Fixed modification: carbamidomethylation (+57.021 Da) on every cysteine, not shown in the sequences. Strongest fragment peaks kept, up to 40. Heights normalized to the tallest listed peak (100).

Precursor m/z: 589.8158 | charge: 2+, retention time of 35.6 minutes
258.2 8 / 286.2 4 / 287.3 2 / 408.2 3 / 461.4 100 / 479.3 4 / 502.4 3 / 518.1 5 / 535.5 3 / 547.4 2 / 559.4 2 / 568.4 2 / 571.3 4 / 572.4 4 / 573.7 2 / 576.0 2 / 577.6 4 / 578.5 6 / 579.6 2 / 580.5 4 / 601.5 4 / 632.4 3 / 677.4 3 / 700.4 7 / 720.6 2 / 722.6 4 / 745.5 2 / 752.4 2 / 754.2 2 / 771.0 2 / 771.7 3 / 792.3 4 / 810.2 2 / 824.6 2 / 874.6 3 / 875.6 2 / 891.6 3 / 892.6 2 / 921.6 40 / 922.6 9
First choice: SGIPFVVACTK 99%
Elemental formula: C53H87N13O15S
Calculated monoisotopic mass: 1177.6165 Da
Explained intensity: 71%
Taxon: Trypanosoma brucei
Residues the ladder does not order: S1-I3, P4-F5, C9-K11
Annotated peaks: 408.2 -> y3, 479.3 -> y4, 578.5 -> y5, 677.4 -> y6, 921.6 -> y8, 461.4 -> y8++, 258.2 -> b3, 502.4 -> b5, 601.5 -> b6, 700.4 -> b7, 579.6 -> y5 M+1, 922.6 -> y8 M+1

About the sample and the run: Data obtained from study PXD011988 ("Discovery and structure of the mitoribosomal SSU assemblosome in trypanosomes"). Sample: Trypanosoma brucei brucei TREU927. Reduction (TCEP), alkylation (iodoacetamide), Lys-C and trypsin digestion, Sep-Pak tC18 cleanup; LC-MS/MS on LTQ Orbitrap Elite, 120,000 resolution MS1, ion trap fragmentation. Sample conditions: strain: TREU927; material: affinity-purified mitoribosomal small subunit assembly intermediate. Digested with trypsin. What were the spectra measured on? LTQ Orbitrap Elite. Fragments were measured at unit resolution, so match them within 0.5 m/z.